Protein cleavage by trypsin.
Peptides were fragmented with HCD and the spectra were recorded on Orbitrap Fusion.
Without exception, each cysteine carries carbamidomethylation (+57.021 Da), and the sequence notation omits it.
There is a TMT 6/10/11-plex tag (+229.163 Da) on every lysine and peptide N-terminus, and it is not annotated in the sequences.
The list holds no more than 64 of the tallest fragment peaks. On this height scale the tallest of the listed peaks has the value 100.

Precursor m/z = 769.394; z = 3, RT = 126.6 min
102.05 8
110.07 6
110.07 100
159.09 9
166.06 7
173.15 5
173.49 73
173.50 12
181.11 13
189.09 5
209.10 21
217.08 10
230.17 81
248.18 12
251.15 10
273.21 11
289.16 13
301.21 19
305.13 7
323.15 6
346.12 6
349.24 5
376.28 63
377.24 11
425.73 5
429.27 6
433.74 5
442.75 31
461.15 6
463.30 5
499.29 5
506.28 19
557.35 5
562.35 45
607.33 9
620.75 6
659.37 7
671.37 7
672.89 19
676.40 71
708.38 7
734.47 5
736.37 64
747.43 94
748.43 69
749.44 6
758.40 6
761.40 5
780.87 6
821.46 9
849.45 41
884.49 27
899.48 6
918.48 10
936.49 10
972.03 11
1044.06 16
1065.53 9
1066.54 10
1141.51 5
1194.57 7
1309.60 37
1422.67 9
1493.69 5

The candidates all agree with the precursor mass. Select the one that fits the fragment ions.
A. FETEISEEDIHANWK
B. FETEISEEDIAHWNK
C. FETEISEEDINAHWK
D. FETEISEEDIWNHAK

Answer: A (FETEISEEDIHANWK).

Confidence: 99%
Assigned peaks: imm. E at 102.05 | imm. H at 110.07 | imm. W at 159.09 | int HA-CO at 181.11 | int SE-CO at 189.09 | int HA at 209.10 | int SE at 217.08 | cleaved tag at 230.17 | int IH at 251.15 | int HAN at 323.15 | int SEE at 346.12 | a1 at 349.24 | y1 at 376.28 | b1 at 377.24 | y5²⁺ at 442.75 | int SEED at 461.15 | y6²⁺ at 499.29 | b2 at 506.28 | y2 at 562.35 | b3 at 607.33 | y3-NH3 at 659.37 | y3 at 676.40 | a4 at 708.38 | b4 at 736.37 | y4 at 747.43 | a5 at 821.46 | b5 at 849.45 | y5 at 884.49 | b6-H2O at 918.48 | b6 at 936.49 | b7 at 1065.53 | b7 isotope at 1066.54 | b8 at 1194.57 | b9 at 1309.60 | b10 at 1422.67